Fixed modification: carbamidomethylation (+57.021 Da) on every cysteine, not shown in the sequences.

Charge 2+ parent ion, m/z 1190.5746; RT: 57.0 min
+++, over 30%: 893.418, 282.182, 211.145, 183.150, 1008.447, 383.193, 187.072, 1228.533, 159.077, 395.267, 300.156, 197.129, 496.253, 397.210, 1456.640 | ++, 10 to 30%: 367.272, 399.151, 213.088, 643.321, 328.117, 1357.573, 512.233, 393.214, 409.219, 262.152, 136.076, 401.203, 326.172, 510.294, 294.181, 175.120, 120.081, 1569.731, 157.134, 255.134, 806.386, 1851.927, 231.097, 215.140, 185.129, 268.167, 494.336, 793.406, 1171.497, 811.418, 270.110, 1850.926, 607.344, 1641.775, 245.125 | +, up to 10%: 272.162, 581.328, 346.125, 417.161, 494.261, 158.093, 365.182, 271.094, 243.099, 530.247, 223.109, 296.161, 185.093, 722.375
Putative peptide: DALTEPLAIVEGYN[Deamidated]SYFSFSR (0.99)
Modifications: deamidation on N14
Calculated mass: 2379.1271 Da
Peak identities: 120.081 = immonium F, 136.076 = immonium Y, 157.134 = int. AL-CO, 158.093 = y1-NH3, 159.077 = a2, 175.120 = y1, 183.150 = int. PL-CO, 185.129 = int. AL, 187.072 = b2, 197.129 = int. LT-H2O, 211.145 = int. PL, 213.088 = int. TE-H2O, 215.140 = int. LT, 231.097 = int. TE, 245.125 = y2-NH3, 262.152 = y2, 272.162 = a3, 282.182 = int. PLA, 300.156 = b3, 383.193 = b4-H2O, 395.267 = int. PLAI, 401.203 = b4, 409.219 = y3, 494.336 = int. PLAIV, 496.253 = y4, 512.233 = b5-H2O, 530.247 = b5, 643.321 = y5, 722.375 = b7-H2O, 793.406 = b8-H2O, 806.386 = y6, 811.418 = b8, 893.418 = y7, 1008.447 = y8, 1171.497 = y9, 1228.533 = y10, 1357.573 = y11, 1456.640 = y12, 1569.731 = y13

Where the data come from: Sample source (organism): Homo sapiens. Digestion protease: trypsin. Fragmentation mode: HCD.